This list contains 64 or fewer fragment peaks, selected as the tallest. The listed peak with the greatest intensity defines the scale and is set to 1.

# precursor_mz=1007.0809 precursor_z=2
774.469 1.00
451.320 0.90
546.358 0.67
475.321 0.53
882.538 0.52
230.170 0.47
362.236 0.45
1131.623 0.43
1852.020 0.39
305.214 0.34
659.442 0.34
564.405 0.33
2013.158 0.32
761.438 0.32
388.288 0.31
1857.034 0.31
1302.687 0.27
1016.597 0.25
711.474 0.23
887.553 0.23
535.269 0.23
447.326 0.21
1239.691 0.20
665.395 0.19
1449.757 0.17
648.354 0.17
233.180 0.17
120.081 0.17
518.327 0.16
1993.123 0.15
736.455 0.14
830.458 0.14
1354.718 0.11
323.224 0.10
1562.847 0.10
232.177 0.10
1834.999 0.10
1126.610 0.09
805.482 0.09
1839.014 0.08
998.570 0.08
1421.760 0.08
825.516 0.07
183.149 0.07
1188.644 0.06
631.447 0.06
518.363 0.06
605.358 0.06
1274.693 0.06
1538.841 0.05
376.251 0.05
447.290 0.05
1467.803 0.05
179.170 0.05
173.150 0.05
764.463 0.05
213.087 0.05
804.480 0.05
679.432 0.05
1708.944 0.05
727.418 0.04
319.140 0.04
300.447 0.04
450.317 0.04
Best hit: (+304.21)-GLALDLEDGNFLK(+304.21) (almost certain, 99%)
Modifications: a TMTpro tag on the N-terminus and a TMTpro tag on K13 | Elemental formula: C79[13C]14H151N17[15N]4O27 | Calculated mass: 2012.1439 Da | Precursor mass error: +1.6 ppm | Intensity explained: 66% | Backbone bonds with an ion: 12 of 12 | Protein: 5'-nucleotidase domain-containing protein 1 (NT5DC1, Q5TFE4) | Residues: 65-77 | Species: Homo sapiens | Measured neutral mass: 2012.147 Da | Order taken from the database: none
Peak labels: 120.081: imm. F, 305.214: whole tag, 319.140: internal-GNF, 362.236: b1, 447.326: a2, 451.320: y1, 475.321: b2, 518.363: a3, 546.358: b3, 564.405: y2, 631.447: a4, 659.442: b4, 711.474: y3, 774.469: b5, 825.516: y4, 882.538: y5, 887.553: b6, 998.570: parent-NH3++, 1016.597: b7, 1126.610: y7, 1131.623: b8, 1188.644: b9, 1239.691: y8, 1274.693: a10, 1302.687: b10, 1354.718: y9, 1421.760: a11, 1449.757: b11, 1467.803: y10, 1538.841: y11, 1562.847: b12, 2013.158: parent

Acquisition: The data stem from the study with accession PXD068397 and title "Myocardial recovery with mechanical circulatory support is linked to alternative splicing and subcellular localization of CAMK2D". Organism: Homo sapiens. The proteins had been digested by trypsin. The spectra were recorded on Q Exactive HF-X. Note that fragments of known charge are reported as if singly charged.